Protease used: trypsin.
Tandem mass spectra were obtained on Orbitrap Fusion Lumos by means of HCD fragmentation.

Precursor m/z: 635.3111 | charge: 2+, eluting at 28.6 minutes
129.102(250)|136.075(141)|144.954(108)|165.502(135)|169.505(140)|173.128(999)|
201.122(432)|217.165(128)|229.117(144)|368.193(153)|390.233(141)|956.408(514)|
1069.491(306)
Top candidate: SIIDQC[Carbamidomethyl]YATAK
Certainty: 90%
Close rivals: nothing close
Modified residues: carbamidomethylation on C6 | Formula: C54H88N14O19S | Error: +0.4 ppm | Bond coverage: 3 of 10 | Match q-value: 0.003 | Neutral mass: 1268.608 Da
Ion assignments: y4 at 390.233, y8 at 956.408, y9 at 1069.491, b2 at 201.122, y1-H2O at 129.102, a2 at 173.128, int. ID at 229.117, Y immonium at 136.075